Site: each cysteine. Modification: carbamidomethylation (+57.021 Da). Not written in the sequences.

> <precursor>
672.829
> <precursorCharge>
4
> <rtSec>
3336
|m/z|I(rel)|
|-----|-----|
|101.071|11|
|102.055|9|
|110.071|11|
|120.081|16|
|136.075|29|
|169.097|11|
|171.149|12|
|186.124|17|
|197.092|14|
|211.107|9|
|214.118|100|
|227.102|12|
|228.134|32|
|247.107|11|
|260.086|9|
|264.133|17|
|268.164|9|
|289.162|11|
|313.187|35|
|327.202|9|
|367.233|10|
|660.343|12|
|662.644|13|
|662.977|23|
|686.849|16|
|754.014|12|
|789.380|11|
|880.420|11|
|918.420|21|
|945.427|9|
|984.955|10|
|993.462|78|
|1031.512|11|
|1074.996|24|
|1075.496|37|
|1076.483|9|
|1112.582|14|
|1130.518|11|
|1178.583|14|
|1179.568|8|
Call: VNVVQYPELSDHEFIEEKEN[+0.9840]RL (0.90)
Bonds covered: 7 of 21 | Protein: Anaphase-promoting complex subunit 1 (ANAPC1, Q9H1A4) | Residues: 1049-1070 | Species: Homo sapiens | Precursor neutral mass: 2687.287 Da
Assignments:
214.118 → b2
993.462 → y16 2+
1075.496 → y17 2+ isotope
313.187 → b3
228.134 → internal VQ
136.075 → immonium Y
1074.996 → y17 2+
662.977 → y16 3+ isotope
186.124 → a2
120.081 → immonium F
1178.583 → y9
197.092 → b2-NH3
662.644 → y16 3+
227.102 → internal PE
880.420 → y14 2+
101.071 → immonium Q
1130.518 → y18-NH3 2+
1031.512 → y8
110.071 → immonium H
984.955 → y16-NH3 2+
102.055 → immonium E
327.202 → internal VVQ
1179.568 → y19-H2O 2+

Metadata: The sample was taken from Homo sapiens. The sample: extract: diGly (K-epsilon-GG) ubiquitin remnant enrichment; method: triplex SILAC (light/medium/heavy), basic reversed-phase fractionation, Q Exactive; silac mix: light lenalidomide 1 uM, medium lenalidomide 0.1 uM, heavy DMSO; fraction: 3. Fragmentation mode: HCD.